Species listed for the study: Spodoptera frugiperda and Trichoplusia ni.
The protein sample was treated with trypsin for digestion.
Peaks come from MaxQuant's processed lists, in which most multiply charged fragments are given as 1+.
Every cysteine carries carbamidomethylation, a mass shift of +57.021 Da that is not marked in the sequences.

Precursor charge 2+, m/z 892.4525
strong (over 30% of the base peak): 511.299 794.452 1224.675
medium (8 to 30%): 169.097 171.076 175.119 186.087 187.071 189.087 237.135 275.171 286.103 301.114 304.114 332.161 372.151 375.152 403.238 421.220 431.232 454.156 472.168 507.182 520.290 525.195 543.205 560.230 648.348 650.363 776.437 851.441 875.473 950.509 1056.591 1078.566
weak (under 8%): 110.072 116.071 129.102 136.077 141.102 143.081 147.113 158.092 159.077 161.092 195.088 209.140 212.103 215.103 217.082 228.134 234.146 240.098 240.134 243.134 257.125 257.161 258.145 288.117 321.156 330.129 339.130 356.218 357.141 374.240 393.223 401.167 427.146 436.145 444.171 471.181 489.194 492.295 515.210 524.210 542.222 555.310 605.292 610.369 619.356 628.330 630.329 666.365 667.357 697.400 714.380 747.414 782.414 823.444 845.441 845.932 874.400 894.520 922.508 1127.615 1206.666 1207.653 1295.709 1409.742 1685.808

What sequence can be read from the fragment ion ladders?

The precursor sits at m/z 892.4525 with charge 2+, so the neutral mass is 1782.890 Da.

y series, C-terminal end first, starting from the mass of water plus a proton (19.018):
y1 147.113: +128.095 = K
y2 275.171: +128.058 = Q
y3 374.240: +99.069 = V
y4 511.299: +137.059 = H
y5 610.369: +99.070 = V
y6 697.400: +87.031 = S
y7 794.452: +97.052 = P
y9 1056.591: +262.139 = possibly V + Y (order not shown)
y10 1127.615: +71.024 = A
y11 1224.675: +97.060 = P
y12 1295.709: +71.034 = A
y13 1409.742: +114.033 = N
Taking the last y ion from MH+ leaves 374.16 = a gap that this step does not resolve

The b series is read from the N-terminus and starts from a proton (1.007):
b2 189.087: +188.080 = possibly G + M, or S + T (order not shown)
b3 304.114: +115.027 = D
b4 375.152: +71.038 = A
b5 489.194: +114.042 = N
b6 560.230: +71.036 = A

Sequence with mass gaps: {188.080}DANAPA{262.139}PSVHVQK.

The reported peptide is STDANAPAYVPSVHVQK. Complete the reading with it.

188.080 Da is ST, whose residues add up to 188.080.
262.139 Da is YV, whose residues add up to 262.132.
The peptide's calculated mass is 1782.890 Da.

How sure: high, 99%
Peak assignments: H immonium = 110.072, y1-H2O = 129.102, Y immonium = 136.077, internal AP-CO = 141.102, y1 = 147.113, internal AN-CO = 158.092, internal DA-CO = 159.077, a2 = 161.092, internal AP = 169.097, b2-H2O = 171.076, internal AN = 186.087, internal DA = 187.071, b2 = 189.087, internal VH-CO = 209.140, internal TD = 217.082, internal VQ = 228.134, internal VH = 237.135, internal APA = 240.134, internal ANA = 257.125, y2-H2O = 257.161, y2-NH3 = 258.145, y2 = 275.171, b3-H2O = 286.103, internal TDA = 288.117, internal DAN = 301.114, b3 = 304.114, internal PAY = 332.161, b4-H2O = 357.141, internal DANA = 372.151, y3 = 374.240, b4 = 375.152, internal PSVH = 421.220, internal PAYV = 431.232, b5-H2O = 471.181, b5-NH3 = 472.168, b5 = 489.194, y4 = 511.299, internal PSVHV = 520.290, b6-H2O = 542.222, b6-NH3 = 543.205, y10-H2O(2+) = 555.310, b6 = 560.230, y5 = 610.369, internal PSVHVQ = 648.348, y6 = 697.400, y7-H2O = 776.437, y7 = 794.452, y9 = 1056.591, y10 = 1127.615, y11-H2O = 1206.666, y11-NH3 = 1207.653, y11 = 1224.675, y12 = 1295.709, y13 = 1409.742